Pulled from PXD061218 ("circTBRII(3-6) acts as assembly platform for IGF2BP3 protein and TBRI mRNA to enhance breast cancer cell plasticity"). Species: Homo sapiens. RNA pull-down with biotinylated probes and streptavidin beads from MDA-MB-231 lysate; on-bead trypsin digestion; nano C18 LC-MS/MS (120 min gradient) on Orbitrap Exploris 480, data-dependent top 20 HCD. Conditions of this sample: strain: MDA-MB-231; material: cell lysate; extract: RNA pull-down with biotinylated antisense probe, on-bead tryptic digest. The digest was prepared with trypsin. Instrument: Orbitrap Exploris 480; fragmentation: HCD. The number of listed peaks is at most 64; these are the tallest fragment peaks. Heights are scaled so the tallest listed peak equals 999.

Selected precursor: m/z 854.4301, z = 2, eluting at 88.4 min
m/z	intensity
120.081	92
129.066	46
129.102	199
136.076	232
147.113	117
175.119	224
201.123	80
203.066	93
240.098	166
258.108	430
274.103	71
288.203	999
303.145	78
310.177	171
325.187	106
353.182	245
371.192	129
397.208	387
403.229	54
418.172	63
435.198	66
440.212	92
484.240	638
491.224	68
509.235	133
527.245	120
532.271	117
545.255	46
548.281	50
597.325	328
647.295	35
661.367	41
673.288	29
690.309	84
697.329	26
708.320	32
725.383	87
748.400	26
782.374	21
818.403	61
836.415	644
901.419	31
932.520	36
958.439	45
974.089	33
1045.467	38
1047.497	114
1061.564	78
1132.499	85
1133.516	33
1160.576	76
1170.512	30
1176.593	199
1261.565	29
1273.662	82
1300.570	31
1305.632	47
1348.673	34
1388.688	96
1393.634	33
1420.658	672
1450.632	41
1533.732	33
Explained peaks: 175.119 y1, 288.203 y2, 403.229 y3, 532.271 y4, 647.295 y5, 1047.497 y9, 1160.576 y10, 1273.662 y11, 1388.688 y12, 435.198 b3, 548.281 b4, 661.367 b5, 748.400 b6, 932.520 b8, 1061.564 b9, 1176.593 b10, 1305.632 b11, 1420.658 b12, 1533.732 b13, 303.145 b2-NH3, 418.172 b3-NH3, 136.076 Y immonium
Suggested sequence: YRDIISIAEDEDLR
Match probability: 99%
Next best: none
Modifications: none
Molecular formula: C73H118N20O27
Monoisotopic mass: 1706.8475 Da
Intensity explained: 40%
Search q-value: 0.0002
Observed mass: 1706.846 Da
Termini: one end was not made by the enzyme